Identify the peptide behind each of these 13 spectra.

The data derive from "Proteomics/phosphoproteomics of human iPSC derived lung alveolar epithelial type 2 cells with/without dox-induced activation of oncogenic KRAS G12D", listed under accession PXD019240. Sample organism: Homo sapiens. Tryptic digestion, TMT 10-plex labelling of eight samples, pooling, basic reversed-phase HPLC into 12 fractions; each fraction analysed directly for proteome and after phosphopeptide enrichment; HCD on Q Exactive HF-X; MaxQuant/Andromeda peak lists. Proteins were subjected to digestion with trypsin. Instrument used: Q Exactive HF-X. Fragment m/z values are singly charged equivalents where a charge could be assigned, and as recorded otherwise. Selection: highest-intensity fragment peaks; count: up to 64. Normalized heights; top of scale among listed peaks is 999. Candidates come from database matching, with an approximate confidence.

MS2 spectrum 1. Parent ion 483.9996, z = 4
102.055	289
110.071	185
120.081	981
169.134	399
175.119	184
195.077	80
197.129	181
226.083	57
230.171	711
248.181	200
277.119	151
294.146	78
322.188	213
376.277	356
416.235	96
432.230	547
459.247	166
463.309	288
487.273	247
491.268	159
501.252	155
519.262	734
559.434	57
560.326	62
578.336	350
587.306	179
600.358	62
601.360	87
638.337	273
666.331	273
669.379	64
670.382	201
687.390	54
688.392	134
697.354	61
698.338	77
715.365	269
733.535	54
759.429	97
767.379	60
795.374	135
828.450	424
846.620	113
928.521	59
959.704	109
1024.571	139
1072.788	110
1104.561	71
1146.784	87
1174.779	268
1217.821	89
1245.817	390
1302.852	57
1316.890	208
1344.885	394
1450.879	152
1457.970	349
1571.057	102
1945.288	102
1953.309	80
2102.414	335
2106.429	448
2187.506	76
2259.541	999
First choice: [+229.1629]-SDSFENPVLQQHFR
Confidence in the match: 99%
Interpreted peaks: {"120.081": "Imm-F", "519.262": "b3", "230.171": "cleaved tag", "432.230": "b2", "828.450": "y6", "102.055": "Imm-E", "638.337": "a4", "666.331": "b4", "715.365": "y5", "322.188": "y2", "110.071": "Imm-H", "175.119": "y1", "587.306": "y4", "459.247": "y3", "491.268": "a3", "1024.571": "y8", "795.374": "b5", "698.338": "y5-NH3", "767.379": "a5"}

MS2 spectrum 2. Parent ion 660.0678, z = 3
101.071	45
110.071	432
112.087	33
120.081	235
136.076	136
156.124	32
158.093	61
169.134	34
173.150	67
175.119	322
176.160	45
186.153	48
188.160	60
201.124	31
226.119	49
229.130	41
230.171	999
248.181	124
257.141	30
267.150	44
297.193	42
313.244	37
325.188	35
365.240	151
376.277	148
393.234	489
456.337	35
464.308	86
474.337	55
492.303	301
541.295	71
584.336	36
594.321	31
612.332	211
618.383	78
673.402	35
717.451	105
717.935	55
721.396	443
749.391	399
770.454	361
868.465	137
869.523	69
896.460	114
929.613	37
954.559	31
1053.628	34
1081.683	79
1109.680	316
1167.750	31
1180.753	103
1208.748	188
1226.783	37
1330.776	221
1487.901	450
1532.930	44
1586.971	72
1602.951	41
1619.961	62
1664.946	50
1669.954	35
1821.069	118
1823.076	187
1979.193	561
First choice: [+229.1629]-YVPYK[+229.1629]VPAGVSLAR
Confidence in the match: 99%
Interpreted peaks: {"230.171": "cleaved tag", "393.234": "b1", "770.454": "y8", "175.119": "y1", "1109.680": "b5", "492.303": "b2", "1208.748": "b6", "365.240": "a1", "136.076": "Imm-Y", "717.451": "int(VPYK[+229.1629])", "1180.753": "a6", "464.308": "a2", "1081.683": "a5", "618.383": "int(PYK[+229.1629])", "869.523": "y9", "1619.961": "b11", "158.093": "y1-NH3", "226.119": "int(PAG)", "1532.930": "b10", "229.130": "y2-NH3", "1226.783": "y10", "325.188": "int(VPAG)", "673.402": "y7", "112.087": "Imm-R-NH3"}

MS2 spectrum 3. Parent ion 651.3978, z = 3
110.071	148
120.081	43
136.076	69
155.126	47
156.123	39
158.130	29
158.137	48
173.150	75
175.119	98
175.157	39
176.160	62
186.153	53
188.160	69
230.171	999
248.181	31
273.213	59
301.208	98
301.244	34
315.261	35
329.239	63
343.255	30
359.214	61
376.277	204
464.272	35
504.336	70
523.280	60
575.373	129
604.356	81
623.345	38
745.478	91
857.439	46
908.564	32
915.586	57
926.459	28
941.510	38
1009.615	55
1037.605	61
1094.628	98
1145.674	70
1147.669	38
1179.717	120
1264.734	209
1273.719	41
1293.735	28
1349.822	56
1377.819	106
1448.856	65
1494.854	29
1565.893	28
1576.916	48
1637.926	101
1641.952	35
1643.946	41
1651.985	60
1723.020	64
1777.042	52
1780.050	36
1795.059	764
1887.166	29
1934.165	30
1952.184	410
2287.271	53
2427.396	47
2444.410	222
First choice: [+229.1629]-AYSK[+229.1629]EGLGLAQK[+229.1629]
Confidence in the match: 99%
Interpreted peaks: {"230.171": "cleaved tag", "1952.184": "parent", "1264.734": "b8", "376.277": "y1", "575.373": "y3", "1377.819": "b9", "1094.628": "b6", "301.208": "b1", "745.478": "y5", "604.356": "b7²⁺", "504.336": "y2", "136.076": "Imm-Y", "1448.856": "b10", "1037.605": "b5", "1651.985": "y11", "273.213": "a1", "915.586": "y7", "1349.822": "a9", "1009.615": "a5", "1576.916": "b11", "464.272": "b2", "908.564": "b4"}

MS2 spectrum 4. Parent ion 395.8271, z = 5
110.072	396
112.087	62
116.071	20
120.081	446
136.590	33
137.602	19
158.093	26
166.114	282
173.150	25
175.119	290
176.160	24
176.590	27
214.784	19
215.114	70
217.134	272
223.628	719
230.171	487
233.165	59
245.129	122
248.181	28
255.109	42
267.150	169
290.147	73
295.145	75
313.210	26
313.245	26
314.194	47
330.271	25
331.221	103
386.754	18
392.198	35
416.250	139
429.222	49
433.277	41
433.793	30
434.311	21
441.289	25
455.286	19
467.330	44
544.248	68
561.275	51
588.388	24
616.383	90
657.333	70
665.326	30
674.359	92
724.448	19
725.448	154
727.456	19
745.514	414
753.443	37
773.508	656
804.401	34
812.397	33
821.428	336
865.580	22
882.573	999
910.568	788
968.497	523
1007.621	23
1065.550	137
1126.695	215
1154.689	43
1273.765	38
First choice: [+229.1629]-WK[+229.1629]HPFFLDDRR
Confidence in the match: 99%
Interpreted peaks: {"882.573": "a3", "910.568": "b3", "223.628": "y3²⁺", "773.508": "b2", "968.497": "y7", "230.171": "cleaved tag", "120.081": "Imm-F", "745.514": "a2", "110.072": "Imm-H", "821.428": "y6", "175.119": "y1", "166.114": "y2²⁺", "217.134": "int(PF-CO)", "1126.695": "a5", "267.150": "int(FF-CO)", "416.250": "b1", "1065.550": "y8", "245.129": "int(PF)", "331.221": "y2", "674.359": "y5", "295.145": "int(FF)", "215.114": "y3-NH3²⁺", "657.333": "y5-NH3", "544.248": "y4-NH3", "112.087": "Imm-R-NH3", "561.275": "y4", "429.222": "y3-NH3", "314.194": "y2-NH3", "1154.689": "b5", "392.198": "int(PFF)", "804.401": "y6-NH3", "313.210": "y2-H2O", "158.093": "y1-NH3", "1007.621": "b4"}

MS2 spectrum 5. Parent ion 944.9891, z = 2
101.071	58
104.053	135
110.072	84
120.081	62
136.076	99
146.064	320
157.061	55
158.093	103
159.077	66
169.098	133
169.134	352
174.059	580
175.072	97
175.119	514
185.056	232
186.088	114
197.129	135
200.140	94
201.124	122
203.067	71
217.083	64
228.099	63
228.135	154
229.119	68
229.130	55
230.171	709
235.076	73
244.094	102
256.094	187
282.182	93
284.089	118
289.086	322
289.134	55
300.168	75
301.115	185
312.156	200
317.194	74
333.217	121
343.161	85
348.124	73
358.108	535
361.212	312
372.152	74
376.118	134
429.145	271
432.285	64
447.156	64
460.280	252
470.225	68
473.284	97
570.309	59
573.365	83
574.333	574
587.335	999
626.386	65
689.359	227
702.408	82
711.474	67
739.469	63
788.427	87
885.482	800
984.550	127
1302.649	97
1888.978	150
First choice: [+229.1629]-MVIENELEDPAIMR
Confidence in the match: 90%
Interpreted peaks: {"587.335": "y5", "230.171": "cleaved tag", "175.119": "y1", "361.212": "b1", "460.280": "b2", "1888.978": "parent", "104.053": "Imm-M", "333.217": "a1", "158.093": "y1-NH3", "1302.649": "b9", "282.182": "int(PAI)", "573.365": "b3", "702.408": "b4", "432.285": "a2", "570.309": "y5-NH3", "289.134": "y2-NH3"}

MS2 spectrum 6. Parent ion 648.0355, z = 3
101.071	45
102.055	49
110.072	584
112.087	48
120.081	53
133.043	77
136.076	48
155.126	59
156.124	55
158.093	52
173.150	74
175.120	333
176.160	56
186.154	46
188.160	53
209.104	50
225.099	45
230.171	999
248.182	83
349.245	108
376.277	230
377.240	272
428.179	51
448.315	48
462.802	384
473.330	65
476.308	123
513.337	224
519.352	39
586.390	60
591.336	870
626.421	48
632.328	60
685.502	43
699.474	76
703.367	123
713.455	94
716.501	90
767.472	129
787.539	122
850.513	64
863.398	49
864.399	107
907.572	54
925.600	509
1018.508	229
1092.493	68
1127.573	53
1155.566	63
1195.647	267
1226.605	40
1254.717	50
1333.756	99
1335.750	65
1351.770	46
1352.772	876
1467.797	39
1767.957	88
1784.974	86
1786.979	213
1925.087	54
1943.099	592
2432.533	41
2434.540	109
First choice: [+229.1629]-FVDPSQDHALAK[+229.1629]R
Confidence in the match: 99%
Interpreted peaks: {"230.171": "cleaved tag", "591.336": "b3", "110.072": "Imm-H", "462.802": "y6²⁺", "175.120": "y1", "377.240": "b1", "1018.508": "b7", "476.308": "b2", "787.539": "y5", "349.245": "a1", "1333.756": "y10-H2O", "716.501": "y4", "699.474": "y4-NH3", "1155.566": "b8", "586.390": "y3-NH3", "907.572": "y6-NH3", "1127.573": "a8", "120.081": "Imm-F", "158.093": "y1-NH3", "428.179": "int(DPSQ)", "1254.717": "y9", "448.315": "a2", "112.087": "Imm-R-NH3", "1351.770": "y10", "101.071": "Imm-Q", "1226.605": "b9"}

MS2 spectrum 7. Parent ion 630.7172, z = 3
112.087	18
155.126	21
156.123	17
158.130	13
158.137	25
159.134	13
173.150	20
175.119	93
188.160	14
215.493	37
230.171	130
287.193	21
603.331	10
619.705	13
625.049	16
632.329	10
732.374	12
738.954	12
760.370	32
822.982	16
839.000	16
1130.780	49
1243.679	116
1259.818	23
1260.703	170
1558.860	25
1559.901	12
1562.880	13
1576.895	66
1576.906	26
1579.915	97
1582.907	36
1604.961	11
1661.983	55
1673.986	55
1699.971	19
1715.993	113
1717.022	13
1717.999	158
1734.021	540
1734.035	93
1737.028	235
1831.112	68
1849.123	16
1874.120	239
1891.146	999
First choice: [+229.1629]-GQSEEIQK[+229.1629]K[+229.1629]R
Confidence in the match: 90%
Interpreted peaks: {"230.171": "cleaved tag", "175.119": "y1", "1130.780": "y5", "760.370": "b5", "1259.818": "y6", "287.193": "b1", "112.087": "Imm-R-NH3", "625.049": "parent-NH3³⁺", "732.374": "a5"}

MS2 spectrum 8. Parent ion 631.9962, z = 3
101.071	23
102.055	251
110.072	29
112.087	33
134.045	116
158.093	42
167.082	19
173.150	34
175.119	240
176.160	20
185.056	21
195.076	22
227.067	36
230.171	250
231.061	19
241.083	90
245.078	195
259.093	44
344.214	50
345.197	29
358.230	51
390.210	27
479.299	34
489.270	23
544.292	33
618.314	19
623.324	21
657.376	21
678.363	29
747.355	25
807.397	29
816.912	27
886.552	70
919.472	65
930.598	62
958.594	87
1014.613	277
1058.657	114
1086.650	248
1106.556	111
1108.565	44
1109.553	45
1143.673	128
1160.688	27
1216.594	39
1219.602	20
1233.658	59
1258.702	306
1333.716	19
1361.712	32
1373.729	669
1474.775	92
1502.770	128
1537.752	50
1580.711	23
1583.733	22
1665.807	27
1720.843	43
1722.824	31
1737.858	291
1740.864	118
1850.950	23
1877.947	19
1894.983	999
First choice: [+229.1629]-QMEEEK[+229.1629]QQTER
Confidence in the match: 90%
Interpreted peaks: {"102.055": "Imm-E", "230.171": "cleaved tag", "175.119": "y1", "1233.658": "b6", "358.230": "b1", "158.093": "y1-NH3", "112.087": "Imm-R-NH3", "1361.712": "b7", "747.355": "b4", "489.270": "b2", "101.071": "Imm-Q", "618.314": "b3", "1333.716": "a7"}

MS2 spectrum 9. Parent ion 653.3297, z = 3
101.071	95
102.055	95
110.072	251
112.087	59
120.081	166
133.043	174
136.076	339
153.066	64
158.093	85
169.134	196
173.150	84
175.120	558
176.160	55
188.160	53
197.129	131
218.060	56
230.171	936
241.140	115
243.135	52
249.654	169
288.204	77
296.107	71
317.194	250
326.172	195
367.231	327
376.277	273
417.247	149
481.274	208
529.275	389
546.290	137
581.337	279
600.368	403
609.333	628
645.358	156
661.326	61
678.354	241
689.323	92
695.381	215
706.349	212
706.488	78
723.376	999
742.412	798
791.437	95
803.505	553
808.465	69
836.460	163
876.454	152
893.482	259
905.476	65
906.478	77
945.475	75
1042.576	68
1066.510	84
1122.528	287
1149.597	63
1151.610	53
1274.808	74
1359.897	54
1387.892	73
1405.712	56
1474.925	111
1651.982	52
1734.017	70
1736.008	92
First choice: [+229.1629]-HNQNLGC[+57.0215]YPVELER
Confidence in the match: 99%
Interpreted peaks: {"723.376": "b4", "230.171": "cleaved tag", "742.412": "y6", "609.333": "b3", "175.120": "y1", "136.076": "Imm-Y", "367.231": "b1", "1122.528": "y9", "581.337": "a3", "893.482": "b6", "110.072": "Imm-H", "695.381": "a4", "706.349": "b4-NH3", "481.274": "b2", "169.134": "int(PV-CO)", "326.172": "int(PVE)", "133.043": "Imm-C(cam)", "836.460": "b5", "645.358": "y5", "876.454": "b6-NH3", "417.247": "y3", "546.290": "y4", "197.129": "int(PV)", "241.140": "b2²⁺", "102.055": "Imm-E", "101.071": "Imm-Q", "158.093": "y1-NH3", "808.465": "a5", "905.476": "y7", "112.087": "Imm-R-NH3", "218.060": "int(GC[+57.0215])", "243.135": "int(EL)"}

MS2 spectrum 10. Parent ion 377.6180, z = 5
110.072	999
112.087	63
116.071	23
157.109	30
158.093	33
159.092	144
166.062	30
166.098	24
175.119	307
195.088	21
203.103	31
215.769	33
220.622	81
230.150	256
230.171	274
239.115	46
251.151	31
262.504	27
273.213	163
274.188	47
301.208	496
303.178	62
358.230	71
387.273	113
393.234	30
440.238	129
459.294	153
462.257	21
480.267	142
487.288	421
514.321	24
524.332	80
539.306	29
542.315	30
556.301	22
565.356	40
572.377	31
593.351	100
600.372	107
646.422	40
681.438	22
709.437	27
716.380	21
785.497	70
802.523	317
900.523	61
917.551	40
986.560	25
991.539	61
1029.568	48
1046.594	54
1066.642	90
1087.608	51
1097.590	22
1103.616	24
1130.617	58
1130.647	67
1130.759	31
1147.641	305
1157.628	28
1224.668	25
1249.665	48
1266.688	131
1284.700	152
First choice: [+229.1629]-AWIHTEDNK[+229.1629]RR
Confidence in the match: 99%
Interpreted peaks: {"110.072": "Imm-H", "301.208": "b1", "487.288": "b2", "802.523": "y4", "175.119": "y1", "1147.641": "y7", "230.171": "cleaved tag", "273.213": "a1", "459.294": "a2", "1284.700": "y8", "159.092": "Imm-W", "1266.688": "y8-H2O", "600.372": "b3", "785.497": "y4-NH3", "112.087": "Imm-R-NH3", "900.523": "y5-NH3", "1130.617": "y7-NH3", "1046.594": "y6", "1029.568": "y6-NH3", "239.115": "int(HT)", "917.551": "y5", "158.093": "y1-NH3", "251.151": "int(IH)", "572.377": "a3", "157.109": "y1-H2O", "716.380": "int(EDNK[+229.1629])"}

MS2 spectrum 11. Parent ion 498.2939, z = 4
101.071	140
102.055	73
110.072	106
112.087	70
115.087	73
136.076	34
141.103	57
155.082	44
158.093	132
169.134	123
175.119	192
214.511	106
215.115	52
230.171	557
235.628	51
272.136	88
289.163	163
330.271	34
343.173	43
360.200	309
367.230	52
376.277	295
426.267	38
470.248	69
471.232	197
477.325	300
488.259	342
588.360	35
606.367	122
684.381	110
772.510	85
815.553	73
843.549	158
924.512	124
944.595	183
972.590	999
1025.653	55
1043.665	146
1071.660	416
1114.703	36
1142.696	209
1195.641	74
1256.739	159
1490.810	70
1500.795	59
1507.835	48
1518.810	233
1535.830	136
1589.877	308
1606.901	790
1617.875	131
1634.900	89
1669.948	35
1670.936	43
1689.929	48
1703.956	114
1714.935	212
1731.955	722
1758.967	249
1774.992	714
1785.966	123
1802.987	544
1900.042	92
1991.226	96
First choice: [+229.1629]-GK[+229.1629]QAEVANQETK[+229.1629]
Confidence in the match: 99%
Interpreted peaks: {"972.590": "b5", "230.171": "cleaved tag", "1071.660": "b6", "477.325": "y2", "376.277": "y1", "1142.696": "b7", "944.595": "a5", "1256.739": "b8", "843.549": "b4", "1043.665": "a6", "101.071": "Imm-Q", "606.367": "y3", "772.510": "b3", "102.055": "Imm-E", "815.553": "a4", "1114.703": "a7", "588.360": "y3-H2O"}

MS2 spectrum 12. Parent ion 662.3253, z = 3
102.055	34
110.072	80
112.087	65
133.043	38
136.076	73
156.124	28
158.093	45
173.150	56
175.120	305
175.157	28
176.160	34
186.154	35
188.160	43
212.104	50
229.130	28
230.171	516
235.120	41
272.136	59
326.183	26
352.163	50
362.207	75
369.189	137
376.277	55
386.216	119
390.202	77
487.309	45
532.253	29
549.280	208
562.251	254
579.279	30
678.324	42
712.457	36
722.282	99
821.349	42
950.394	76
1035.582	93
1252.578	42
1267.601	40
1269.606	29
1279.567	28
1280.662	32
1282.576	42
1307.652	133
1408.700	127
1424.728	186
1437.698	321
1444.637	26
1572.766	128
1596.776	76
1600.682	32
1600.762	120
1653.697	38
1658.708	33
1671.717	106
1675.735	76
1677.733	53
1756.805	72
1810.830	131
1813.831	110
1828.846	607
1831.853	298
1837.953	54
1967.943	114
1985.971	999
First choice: [+229.1629]-C[+57.0215]GDC[+57.0215]VEK[+229.1629]EYPNR
Confidence in the match: 99%
Interpreted peaks: {"230.171": "cleaved tag", "175.120": "y1", "562.251": "b3", "549.280": "y4", "369.189": "y3-NH3", "1307.652": "b7", "386.216": "y3", "722.282": "b4", "1035.582": "y6", "390.202": "b1", "950.394": "b6", "362.207": "a1", "136.076": "Imm-Y", "112.087": "Imm-R-NH3", "272.136": "y2-NH3", "158.093": "y1-NH3", "678.324": "y5", "821.349": "b5", "133.043": "Imm-C(cam)", "102.055": "Imm-E", "532.253": "y4-NH3"}

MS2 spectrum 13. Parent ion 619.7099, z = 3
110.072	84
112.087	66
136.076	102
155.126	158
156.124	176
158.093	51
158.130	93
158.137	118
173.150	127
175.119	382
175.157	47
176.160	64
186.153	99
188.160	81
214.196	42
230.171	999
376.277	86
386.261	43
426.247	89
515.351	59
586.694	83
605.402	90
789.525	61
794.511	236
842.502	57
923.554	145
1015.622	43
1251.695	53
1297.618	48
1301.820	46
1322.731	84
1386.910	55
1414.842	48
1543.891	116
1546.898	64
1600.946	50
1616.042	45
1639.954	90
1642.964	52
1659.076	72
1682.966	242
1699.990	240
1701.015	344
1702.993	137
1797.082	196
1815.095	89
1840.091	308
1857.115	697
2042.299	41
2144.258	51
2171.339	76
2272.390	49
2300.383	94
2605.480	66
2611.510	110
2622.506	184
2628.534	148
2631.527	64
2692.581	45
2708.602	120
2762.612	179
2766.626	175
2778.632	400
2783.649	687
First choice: [+229.1629]-TTK[+229.1629]PEFLRPGPR
Confidence in the match: 90%
Interpreted peaks: {"230.171": "cleaved tag", "1857.115": "parent", "175.119": "y1", "426.247": "y4", "112.087": "Imm-R-NH3", "789.525": "b3", "842.502": "y7", "158.093": "y1-NH3", "1414.842": "b8-NH3", "1015.622": "b5", "386.261": "b3-H2O²⁺"}